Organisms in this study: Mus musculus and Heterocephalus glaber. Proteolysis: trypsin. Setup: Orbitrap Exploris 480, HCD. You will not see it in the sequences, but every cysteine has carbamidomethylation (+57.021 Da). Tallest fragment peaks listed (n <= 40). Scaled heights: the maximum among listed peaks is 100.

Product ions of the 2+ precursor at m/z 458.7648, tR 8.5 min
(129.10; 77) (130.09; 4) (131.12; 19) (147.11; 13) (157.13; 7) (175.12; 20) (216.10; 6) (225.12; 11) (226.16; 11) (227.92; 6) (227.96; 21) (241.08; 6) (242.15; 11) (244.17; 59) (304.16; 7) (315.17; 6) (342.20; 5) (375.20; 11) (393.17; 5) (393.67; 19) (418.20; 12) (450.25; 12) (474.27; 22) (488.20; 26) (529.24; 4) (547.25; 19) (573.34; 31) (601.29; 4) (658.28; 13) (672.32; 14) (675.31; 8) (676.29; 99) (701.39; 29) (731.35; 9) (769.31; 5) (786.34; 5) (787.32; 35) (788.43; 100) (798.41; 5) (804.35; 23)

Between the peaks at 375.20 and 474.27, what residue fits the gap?
The two peaks differ by 99.07; this matches valine (V), residue mass 99.07.

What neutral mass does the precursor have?
Neutral mass: 915.515 Da; formula: (m/z − 1.00728) × 2.

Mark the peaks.
y1+ 175.12; y2+ 304.16; y6-H2O++ 342.20; y3+ 375.20; prec-NH3++ 450.25; y4+ 474.27; y5+ 573.34; y6+ 701.39; y7+ 788.43

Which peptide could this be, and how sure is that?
{"KSQVVAER": 0.99}

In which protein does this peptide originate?
Coronin-6 (Coro6, Q920M5, Mus musculus), residues 206 to 213.